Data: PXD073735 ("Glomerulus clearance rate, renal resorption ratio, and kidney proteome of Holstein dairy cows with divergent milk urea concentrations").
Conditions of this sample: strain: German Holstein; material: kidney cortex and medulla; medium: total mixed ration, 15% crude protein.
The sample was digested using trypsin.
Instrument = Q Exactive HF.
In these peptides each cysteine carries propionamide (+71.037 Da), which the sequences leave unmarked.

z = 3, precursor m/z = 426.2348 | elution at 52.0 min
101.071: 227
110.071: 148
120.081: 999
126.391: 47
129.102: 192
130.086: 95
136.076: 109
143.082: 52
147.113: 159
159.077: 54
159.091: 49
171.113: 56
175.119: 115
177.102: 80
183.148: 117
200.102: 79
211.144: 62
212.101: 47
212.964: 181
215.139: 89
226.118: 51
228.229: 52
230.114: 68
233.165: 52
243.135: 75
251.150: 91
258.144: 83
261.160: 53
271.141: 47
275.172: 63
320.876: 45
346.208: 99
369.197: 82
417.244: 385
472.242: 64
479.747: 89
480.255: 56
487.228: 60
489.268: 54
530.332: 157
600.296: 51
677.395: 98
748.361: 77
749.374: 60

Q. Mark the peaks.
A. immonium Q (101.071) | immonium F (120.081) | y1-H2O (129.102) | y1-NH3 (130.086) | internal AA (143.082) | y1 (147.113) | internal SA (159.077) | internal AQ (200.102) | internal SAA-H2O (212.101) | a2 (215.139) | internal SAA (230.114) | internal FL-CO (233.165) | b2 (243.135) | y2-NH3 (258.144) | internal FL (261.160) | internal AAQ (271.141) | y2 (275.172) | y3 (346.208) | y4 (417.244) | b5 (472.242) | y5 (530.332) | b6 (600.296) | y6 (677.395)

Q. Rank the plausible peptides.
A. LESAAQFLAAQK
Confidence: confident